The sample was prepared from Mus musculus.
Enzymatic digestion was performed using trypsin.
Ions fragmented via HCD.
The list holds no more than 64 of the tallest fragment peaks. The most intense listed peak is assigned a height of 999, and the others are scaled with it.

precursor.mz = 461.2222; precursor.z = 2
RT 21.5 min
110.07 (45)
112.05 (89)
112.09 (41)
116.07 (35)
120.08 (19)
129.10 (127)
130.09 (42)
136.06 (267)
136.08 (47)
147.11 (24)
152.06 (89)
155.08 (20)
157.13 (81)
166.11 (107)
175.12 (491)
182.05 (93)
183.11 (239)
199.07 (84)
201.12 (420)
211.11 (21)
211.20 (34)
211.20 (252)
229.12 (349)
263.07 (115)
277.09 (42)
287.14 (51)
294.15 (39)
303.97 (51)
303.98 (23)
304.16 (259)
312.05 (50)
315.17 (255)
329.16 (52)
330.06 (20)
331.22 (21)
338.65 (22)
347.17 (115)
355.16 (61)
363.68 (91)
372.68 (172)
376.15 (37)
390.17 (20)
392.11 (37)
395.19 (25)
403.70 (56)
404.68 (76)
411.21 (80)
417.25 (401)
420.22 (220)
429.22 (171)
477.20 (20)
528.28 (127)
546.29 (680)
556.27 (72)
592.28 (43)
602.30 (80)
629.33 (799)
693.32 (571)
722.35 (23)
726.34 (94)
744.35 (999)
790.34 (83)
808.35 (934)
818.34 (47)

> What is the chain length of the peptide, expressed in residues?
7 residues.

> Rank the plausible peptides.
LDM[Oxidation]EIER
Match probability: 99%

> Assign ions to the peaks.
744.35 y6-64, 808.35 y6, 629.33 y5-64, 546.29 y4, 693.32 y5, 175.12 y1, 201.12 a2, 417.25 y3, 229.12 b2, 304.16 y2, 315.17 y5-64^2, 372.68 y6-64^2, 429.22 prec-64^2, 528.28 y4-18, 263.07 DM[Oxidation] internal, 347.17 y5^2, 790.34 y6-18, 404.68 y6^2, 287.14 y2-17, 277.09 M[Oxidation]E internal, 112.09 Imm-R-17, 392.11 DM[Oxidation]E internal, 376.15 b3, 338.65 y5-17^2, 211.11 b2-18, 390.17 M[Oxidation]EI internal